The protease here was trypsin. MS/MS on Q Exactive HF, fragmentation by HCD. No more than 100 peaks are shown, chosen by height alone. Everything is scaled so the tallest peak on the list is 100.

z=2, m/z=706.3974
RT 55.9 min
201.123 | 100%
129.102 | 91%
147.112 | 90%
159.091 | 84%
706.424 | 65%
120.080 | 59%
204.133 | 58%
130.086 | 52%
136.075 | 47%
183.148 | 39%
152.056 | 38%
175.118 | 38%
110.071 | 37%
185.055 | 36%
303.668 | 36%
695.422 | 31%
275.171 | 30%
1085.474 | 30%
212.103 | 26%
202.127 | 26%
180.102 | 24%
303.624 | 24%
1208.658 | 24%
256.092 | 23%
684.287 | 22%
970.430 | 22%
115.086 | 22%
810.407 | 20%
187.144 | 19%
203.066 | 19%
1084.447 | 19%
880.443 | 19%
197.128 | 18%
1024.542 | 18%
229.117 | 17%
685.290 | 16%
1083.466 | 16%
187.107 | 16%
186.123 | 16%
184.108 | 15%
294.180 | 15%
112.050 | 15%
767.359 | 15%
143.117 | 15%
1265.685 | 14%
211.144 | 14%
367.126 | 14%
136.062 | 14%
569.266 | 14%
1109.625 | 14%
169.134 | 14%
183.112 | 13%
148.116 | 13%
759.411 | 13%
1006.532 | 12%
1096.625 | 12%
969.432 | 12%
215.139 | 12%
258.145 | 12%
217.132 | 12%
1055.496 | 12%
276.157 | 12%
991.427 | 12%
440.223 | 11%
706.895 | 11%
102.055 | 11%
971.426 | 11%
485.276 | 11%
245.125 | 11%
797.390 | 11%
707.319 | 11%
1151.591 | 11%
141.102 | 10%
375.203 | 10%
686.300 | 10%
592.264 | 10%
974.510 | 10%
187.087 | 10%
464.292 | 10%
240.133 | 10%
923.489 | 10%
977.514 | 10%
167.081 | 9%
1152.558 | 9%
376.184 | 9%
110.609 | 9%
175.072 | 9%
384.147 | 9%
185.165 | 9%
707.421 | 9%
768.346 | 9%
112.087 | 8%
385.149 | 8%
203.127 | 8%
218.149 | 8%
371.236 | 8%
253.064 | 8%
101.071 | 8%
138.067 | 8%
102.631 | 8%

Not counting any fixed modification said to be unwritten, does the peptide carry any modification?
No, nothing to report.

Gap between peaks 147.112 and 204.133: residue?
Spacing 57.021 -> glycine (G), residue mass 57.021.

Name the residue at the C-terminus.
The residue is lysine (K).

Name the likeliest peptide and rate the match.
1. RPGEEGAILTLAGK [high, 99%]

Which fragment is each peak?
y1 +K at 147.112; y2 +G at 204.133; y3 +A at 275.171; b4 at 440.223; b5 +E at 569.266; b8 +GAI at 810.407; b9 +L at 923.489; b10 +T at 1024.542; b12 +LA at 1208.658; b13 +G at 1265.685; y1-H2O at 129.102; y1-NH3 at 130.086; y2-H2O at 186.123; y2-NH3 at 187.107; y3-NH3 at 258.145; b10-H2O at 1006.532; imm. E at 102.055; imm. R-NH3 at 112.087; y1 13C at 148.116